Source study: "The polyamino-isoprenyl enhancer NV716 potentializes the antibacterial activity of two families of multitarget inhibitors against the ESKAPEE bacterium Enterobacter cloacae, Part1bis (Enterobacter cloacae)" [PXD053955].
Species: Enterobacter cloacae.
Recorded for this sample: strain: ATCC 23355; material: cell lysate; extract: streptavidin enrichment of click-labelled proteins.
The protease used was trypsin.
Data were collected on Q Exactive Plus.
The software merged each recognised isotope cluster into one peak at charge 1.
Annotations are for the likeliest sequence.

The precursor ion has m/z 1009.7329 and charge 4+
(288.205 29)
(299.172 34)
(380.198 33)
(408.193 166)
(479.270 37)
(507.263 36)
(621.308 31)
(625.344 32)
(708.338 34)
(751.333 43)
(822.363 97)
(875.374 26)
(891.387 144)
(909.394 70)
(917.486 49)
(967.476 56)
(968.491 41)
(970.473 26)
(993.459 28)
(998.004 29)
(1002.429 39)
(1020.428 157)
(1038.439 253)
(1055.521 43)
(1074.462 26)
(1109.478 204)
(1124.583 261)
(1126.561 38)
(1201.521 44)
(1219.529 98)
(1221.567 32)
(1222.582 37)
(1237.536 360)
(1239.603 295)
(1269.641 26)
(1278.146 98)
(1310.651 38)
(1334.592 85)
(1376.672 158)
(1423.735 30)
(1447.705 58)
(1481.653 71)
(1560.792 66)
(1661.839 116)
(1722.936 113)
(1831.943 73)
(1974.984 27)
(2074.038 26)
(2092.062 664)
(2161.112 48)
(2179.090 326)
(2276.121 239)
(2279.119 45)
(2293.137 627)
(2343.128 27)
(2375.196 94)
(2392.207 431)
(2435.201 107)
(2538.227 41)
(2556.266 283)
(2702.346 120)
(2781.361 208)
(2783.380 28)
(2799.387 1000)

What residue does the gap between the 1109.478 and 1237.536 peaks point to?
The gap equals 128.058 and corresponds to glutamine (Q), which has a residue mass of 128.059.

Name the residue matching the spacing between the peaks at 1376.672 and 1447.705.
The residue mass of alanine (A) is 71.037, which matches the gap of 71.033.

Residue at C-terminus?
Arginine (R)

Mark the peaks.
y2+ 288.205
y5+ 625.344
y10+ 1124.583
y11+ 1239.603
y12+ 1376.672
y13+ 1447.705
y14+ 1560.792
y15+ 1661.839
y17+ 1831.943
y18++ 998.004
y19+ 2092.062
y20+ 2179.090
y21+ 2293.137
y22+ 2392.207
y23++ 1278.146
y24+ 2702.346
y25+ 2799.387
b8+ 751.333
b9+ 822.363
b10+ 909.394
b11+ 1038.439
b12+ 1109.478
b13+ 1237.536
b14+ 1334.592
b15+ 1481.653
y11-NH3+ 1222.582
y19-H2O+ 2074.038
y21-NH3+ 2276.121
y22-NH3+ 2375.196
y23-NH3+ 2538.227
y25-H2O+ 2781.361
b10-H2O+ 891.387
b11-H2O+ 1020.428
b13-H2O+ 1219.529
int PFY 408.193
int PFYV 507.263
int PFYVN 621.308
int PFYVNS 708.338

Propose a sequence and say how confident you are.
- YPTAGSSSASEAQPFYVNSPYGITLAHN[Deamidated]GNLTNAHELR, high, 90%
- PYTAGSSSASEAQPFYVNSPYGITLAHN[Deamidated]GNLTNAHELR, very low, 5%

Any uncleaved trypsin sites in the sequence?
There are none.

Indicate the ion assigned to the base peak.
The signal at m/z 2799.387 corresponds to y25+, namely the last 25 residues (PFYVNSPYGITLAHNGNLTNAHELR), charge 1+.

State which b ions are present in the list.
b8, b9, b10, b11, b12, b13, b14 and b15.